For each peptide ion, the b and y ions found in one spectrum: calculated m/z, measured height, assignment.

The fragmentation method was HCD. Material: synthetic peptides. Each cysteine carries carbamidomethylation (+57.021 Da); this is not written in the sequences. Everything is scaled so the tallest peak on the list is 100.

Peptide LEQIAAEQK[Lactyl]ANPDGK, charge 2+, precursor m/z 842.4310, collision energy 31
147.113 7 y1
204.134 31 y2
243.134 40 b2
319.161 10 y3
371.193 100 b3
416.214 78 y4
484.277 15 b4
529.759 1 y9++
530.257 34 y5
555.314 9 b5
565.278 4 y10++
600.796 1 y11++
601.294 32 y6
626.351 3 b6
657.338 1 y12++
721.368 1 y13++
755.393 6 b7
801.410 16 y7
883.452 2 b8
929.469 14 y8
1058.511 23 y9
1083.568 4 b9
1129.548 38 y10
1154.605 2 b10
1200.585 54 y11
1268.648 1 b11
1313.670 13 y12
1365.701 1 b12
1441.728 2 y13
1537.749 1 b14
1570.771 1 y14

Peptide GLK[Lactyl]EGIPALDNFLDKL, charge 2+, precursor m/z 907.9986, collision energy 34
171.113 9 b2
260.197 8 y2
371.229 44 b3
375.224 7 y3
488.308 5 y4
500.271 10 b4
557.293 12 b5
573.314 2 y10++
635.376 6 y5
670.377 5 b6
749.419 15 y6
838.467 1 b8
864.446 9 y7
951.551 1 b9
977.530 6 y8
1048.567 5 y9
1145.620 100 y10
1258.704 4 y11
1315.726 13 y12
1444.768 7 y13

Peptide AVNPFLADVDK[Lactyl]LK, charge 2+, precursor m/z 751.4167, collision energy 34
147.113 23 y1
171.113 56 b2
260.197 8 y2
285.156 25 b3
382.208 8 b4
460.313 23 y3
575.340 23 y4
609.342 21 y10++
674.408 37 y5
789.435 53 y6
860.472 100 y7
973.556 85 y8
1120.625 40 y9
1217.678 98 y10
1331.721 12 y11

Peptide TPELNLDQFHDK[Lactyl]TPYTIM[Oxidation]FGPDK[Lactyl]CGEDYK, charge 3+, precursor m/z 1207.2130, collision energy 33
147.113 34 y1
199.108 46 b2
310.176 71 y2
328.150 63 b3
441.234 25 b4
554.246 21 y4
611.267 52 y5
755.862 34 b12++
806.386 40 b13++
936.444 20 b15++
1195.574 20 b10
1240.515 100 y10
1510.717 55 b12
1611.765 69 b13

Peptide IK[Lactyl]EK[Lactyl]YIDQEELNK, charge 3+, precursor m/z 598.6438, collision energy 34
147.113 26 y1
261.156 37 y2
314.207 50 b2
322.187 17 b4++
374.240 24 y3
403.718 3 b5++
438.209 2 y7++
443.250 45 b3
503.282 27 y4
517.774 2 b7++
632.325 36 y5
643.366 100 b4
740.862 1 y11++
760.384 25 y6
806.429 50 b5
875.411 99 y7
919.513 7 b6
988.495 16 y8
1034.540 3 b7
1151.558 2 y9

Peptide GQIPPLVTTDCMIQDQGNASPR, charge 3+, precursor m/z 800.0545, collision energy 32
175.119 17 y1
186.087 100 b2
272.172 23 y2
299.171 28 b3
301.156 2 y6++
359.204 16 y3
396.224 4 b4
430.241 9 y4
486.728 2 y9++
544.284 7 y5
601.305 13 y6
606.361 4 b6
705.429 4 b7
729.364 6 y7
806.477 2 b8
844.391 30 y8
847.367 1 y15++
953.443 1 y17++
972.449 25 y9
1050.496 30 y19++
1085.533 6 y10
1182.582 1 b11
1216.574 1 y11
1313.623 1 b12
1376.604 3 y12
1426.707 1 b13
1491.631 1 y13
1592.679 1 y14
1693.727 3 y15
1792.795 1 y16

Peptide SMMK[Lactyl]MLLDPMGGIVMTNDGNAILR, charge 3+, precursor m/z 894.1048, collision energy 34
175.119 52 y1
219.080 16 b2
288.203 14 y2
401.287 9 y3
550.236 19 b4
560.266 9 b9++
643.389 46 y6
681.277 17 b5
758.416 21 y7
788.884 21 b14++
794.361 16 b6
872.458 42 y8
973.506 70 y9
1022.472 27 b8
1104.547 100 y10
1203.615 91 y11
1430.742 19 y14

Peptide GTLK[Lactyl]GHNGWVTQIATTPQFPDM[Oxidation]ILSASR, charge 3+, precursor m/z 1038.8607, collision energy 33
175.119 19 y1
420.220 61 y4
512.254 17 b9++
533.304 14 y5
561.788 31 b10++
612.312 23 b11++
640.819 7 y11++
646.388 18 y6
666.357 24 b6
676.341 43 b12++
732.883 19 b13++
768.402 11 b14++
780.400 22 b7
837.421 20 b8
1005.503 11 y9
1023.501 68 b9
1122.569 100 b10
1223.617 37 b11
1351.675 60 b12
1464.759 29 b13
1535.797 27 b14

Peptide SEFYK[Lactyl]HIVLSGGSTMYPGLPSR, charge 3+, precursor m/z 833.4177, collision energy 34
175.119 7 y1
217.082 11 b2
262.151 1 y2
313.685 18 y6++
359.204 22 y3
364.150 5 b3
395.216 3 y7++
472.288 3 y4
489.240 1 b7++
511.260 1 y9++
527.214 1 b4
529.309 14 y5
538.774 1 b8++
626.362 100 y6
638.832 2 b10++
695.854 1 b12++
727.330 3 b5
761.390 5 y15++
789.425 38 y7
864.389 15 b6
920.466 23 y8
977.473 19 b7
1021.514 8 y9
1076.541 23 b8
1108.546 3 y10
1165.567 5 y11
1189.625 12 b9
1222.589 6 y12
1276.657 3 b10
1309.620 8 y13
1333.679 1 b11
1390.700 3 b12
1422.705 3 y14
1477.732 1 b13
1521.773 1 y15
1578.780 1 b14
1709.820 1 b15

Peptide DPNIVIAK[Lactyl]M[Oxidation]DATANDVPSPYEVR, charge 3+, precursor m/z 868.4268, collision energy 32
175.119 12 y1
213.087 5 b2
274.187 13 y2
327.130 19 b3
332.177 5 y5++
375.693 1 y6++
403.230 4 y3
424.219 14 y7++
440.214 28 b4
462.263 2 b8++
473.753 1 y8++
535.781 2 b9++
539.282 30 b5
566.293 2 y4
593.295 1 b10++
652.366 16 b6
663.346 18 y5
674.331 1 y12++
723.404 10 b7
750.378 6 y6
847.431 100 y7
878.925 1 b16++
923.520 7 b8
946.499 8 y8
970.967 1 b18++
976.457 1 y17++
1061.526 7 y9
1070.555 1 b9
1175.569 10 y10
1185.582 2 b10
1246.606 5 y11
1256.619 2 b11
1347.654 4 y12
1357.667 1 b12
1418.691 1 y13
1428.704 1 b13
1533.718 1 y14
1657.774 1 b15

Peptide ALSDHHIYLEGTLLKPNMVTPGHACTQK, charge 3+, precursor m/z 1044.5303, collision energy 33
147.113 10 y1
387.187 8 b4
469.230 11 b8++
524.246 13 b5
525.772 10 b9++
536.250 16 y4
590.293 14 b10++
607.287 13 y5
618.804 18 b11++
661.305 29 b6
669.328 19 b12++
720.840 17 y13++
774.389 37 b7
784.887 16 y14++
898.420 61 y8
937.453 19 b8
999.468 40 y9
1050.537 18 b9
1179.579 26 b10
1179.601 26 y21++
1236.143 11 y22++
1304.672 12 y23++
1440.672 100 y13
1450.733 16 b13
1563.817 18 b14

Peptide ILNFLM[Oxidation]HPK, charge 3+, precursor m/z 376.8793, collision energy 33
147.113 39 y1
227.175 22 b2
244.166 100 y2
341.218 8 b3
381.224 50 y3
488.287 5 b4
528.260 49 y4
641.344 57 y5
788.412 33 y6
902.455 12 y7

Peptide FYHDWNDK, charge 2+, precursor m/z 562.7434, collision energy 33
147.113 23 y1
262.140 15 y2
311.139 4 b2
376.183 13 y3
407.678 100 y6++
448.198 19 b3
489.209 21 y7++
562.262 31 y4
563.225 9 b4
677.289 48 y5
749.304 2 b5
814.348 48 y6
977.411 7 y7